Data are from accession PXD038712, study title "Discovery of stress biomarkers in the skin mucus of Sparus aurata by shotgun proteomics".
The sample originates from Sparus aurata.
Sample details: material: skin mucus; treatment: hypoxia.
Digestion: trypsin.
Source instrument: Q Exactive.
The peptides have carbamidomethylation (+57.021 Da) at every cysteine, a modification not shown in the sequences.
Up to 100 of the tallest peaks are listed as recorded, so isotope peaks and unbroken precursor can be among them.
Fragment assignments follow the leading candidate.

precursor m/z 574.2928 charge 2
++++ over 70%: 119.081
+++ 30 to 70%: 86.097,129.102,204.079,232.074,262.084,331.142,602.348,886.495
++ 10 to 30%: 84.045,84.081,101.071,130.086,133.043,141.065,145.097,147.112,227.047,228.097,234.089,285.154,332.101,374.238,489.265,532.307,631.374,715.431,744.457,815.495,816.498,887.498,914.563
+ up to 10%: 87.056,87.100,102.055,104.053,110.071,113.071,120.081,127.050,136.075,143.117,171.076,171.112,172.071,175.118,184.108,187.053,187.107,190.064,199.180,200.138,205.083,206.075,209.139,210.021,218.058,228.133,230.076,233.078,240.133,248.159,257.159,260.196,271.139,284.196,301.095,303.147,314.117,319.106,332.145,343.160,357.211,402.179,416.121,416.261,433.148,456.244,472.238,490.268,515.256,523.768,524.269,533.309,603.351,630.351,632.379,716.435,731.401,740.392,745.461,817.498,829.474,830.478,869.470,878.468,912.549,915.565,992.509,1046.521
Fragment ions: y1 +K at 147.11; y2 +L at 260.20; y3 +N at 374.24; y4 +D at 489.27; y5 +L at 602.35; y6 +I at 715.43; y7 +N at 829.47; y8 +G at 886.50; y9 +C at 1046.52; y9++ at 523.77; b2 +TC at 262.08; b3 +G at 319.11; b4 +N at 433.15; y1-H2O at 129.10; y1-NH3 at 130.09; y3-NH3 at 357.21; y4-NH3 at 472.24; y8-NH3 at 869.47; y9-NH3++ at 515.26; b3-H2O at 301.10; b4-NH3 at 416.12; a2 at 234.09; int. GNI at 285.15; int. CGN at 332.10; int. LDN at 343.16; int. NILD at 456.24; imm K-NH3 at 84.08; imm L/I at 86.10; imm N at 87.06; imm C(cam) at 133.04; imm L/I 13C at 87.10; y4 13C at 490.27; y9++ 13C at 524.27; y5 13C at 603.35; y6 13C at 716.44; y7 13C at 830.48; y8 13C at 887.50
Putative IDs:
1) TCGNILDNLK (near certain)
Calculated mass: 1146.5703 Da
Precursor error: +0.6 ppm
Share of listed intensity explained: 44%
Protein's organism: Sparus aurata
Order not shown by the fragments: none